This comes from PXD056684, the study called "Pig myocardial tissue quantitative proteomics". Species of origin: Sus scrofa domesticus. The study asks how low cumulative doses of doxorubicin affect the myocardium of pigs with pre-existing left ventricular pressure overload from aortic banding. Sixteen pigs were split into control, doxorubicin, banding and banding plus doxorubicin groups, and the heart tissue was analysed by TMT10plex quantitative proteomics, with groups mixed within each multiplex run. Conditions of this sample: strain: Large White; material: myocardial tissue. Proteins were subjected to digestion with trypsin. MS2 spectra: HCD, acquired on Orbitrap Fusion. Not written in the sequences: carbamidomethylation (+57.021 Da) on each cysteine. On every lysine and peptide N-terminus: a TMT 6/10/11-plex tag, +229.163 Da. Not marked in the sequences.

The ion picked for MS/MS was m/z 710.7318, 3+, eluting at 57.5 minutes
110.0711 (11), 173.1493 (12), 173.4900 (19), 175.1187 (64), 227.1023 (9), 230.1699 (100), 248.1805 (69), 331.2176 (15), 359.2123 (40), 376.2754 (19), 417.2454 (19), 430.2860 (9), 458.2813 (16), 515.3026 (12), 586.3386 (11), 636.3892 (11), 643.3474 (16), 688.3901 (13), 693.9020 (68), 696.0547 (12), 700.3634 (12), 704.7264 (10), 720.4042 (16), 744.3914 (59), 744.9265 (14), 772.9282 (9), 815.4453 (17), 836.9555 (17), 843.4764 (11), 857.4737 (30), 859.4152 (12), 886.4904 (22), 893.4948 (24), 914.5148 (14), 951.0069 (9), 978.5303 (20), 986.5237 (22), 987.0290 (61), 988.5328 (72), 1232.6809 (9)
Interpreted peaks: y1 at 175.12; internal PE at 227.10; tag ion at 230.17; a1 at 331.22; b1 at 359.21; y3 at 417.25; a2 at 430.29; b2 at 458.28; b3 at 515.30; b4 at 586.34; b9^2+ at 636.39; b10^2+ at 693.90; prec-H2O^3+ at 704.73; y6 at 744.39; y12^2+ at 772.93; b7 at 815.45; y14^2+ at 836.96; b13^2+ at 857.47; y7 at 859.42; y15^2+ at 886.49; b8 at 914.51; b15^2+ at 978.53
Sequence: EVGAGTAVKDTPEIER
P(correct): 0.99
Elemental formula: C86[13C]8H158N22[15N]2O31
Calculated mass: 2129.1734 Da
Precursor error: +0.1 ppm